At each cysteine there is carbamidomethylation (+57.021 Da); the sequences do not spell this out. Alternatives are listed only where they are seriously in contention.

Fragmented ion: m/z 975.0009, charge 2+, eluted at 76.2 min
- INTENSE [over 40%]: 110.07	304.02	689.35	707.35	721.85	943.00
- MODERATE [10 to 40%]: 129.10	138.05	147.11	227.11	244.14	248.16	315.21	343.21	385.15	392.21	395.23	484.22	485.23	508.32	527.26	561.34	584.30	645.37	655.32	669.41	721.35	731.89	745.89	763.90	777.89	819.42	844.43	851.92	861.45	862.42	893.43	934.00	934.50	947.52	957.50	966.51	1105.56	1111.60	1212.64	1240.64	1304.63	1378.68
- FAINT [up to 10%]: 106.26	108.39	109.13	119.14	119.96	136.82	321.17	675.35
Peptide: SRVPGSIM(ox)PAYEHLFTK
Probability correct: 0.99
Competing matches: none in contention
Molecular formula: C88H137N23O25S
Theoretical neutral mass: 1947.9877 Da
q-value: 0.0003
Precursor neutral mass: 1947.987 Da
Assignments:
147.11 y1
248.16 y2
395.23 y3
508.32 y4
645.37 y5
1105.56 y9
244.14 b2
343.21 b3
844.43 b8
1304.63 b12
721.35 b13(2+)
777.89 b14(2+)
129.10 y1-H2O
227.11 b2-NH3
1240.64 b12-CH4SO
893.43 b16-NH3(2+)
315.21 a3
943.00 precursor-CH4SO(2+)
527.26 internal EHLF
110.07 immonium H
721.85 b13(2+) 13C

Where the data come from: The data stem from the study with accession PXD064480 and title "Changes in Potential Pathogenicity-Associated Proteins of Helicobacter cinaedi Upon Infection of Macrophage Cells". The sample was obtained from Helicobacter cinaedi CCUG 18818 = ATCC BAA-847. Sample details: strain: ATCC BAA-847. Enzyme used for proteolysis: trypsin. What were the spectra measured on? Q Exactive HF.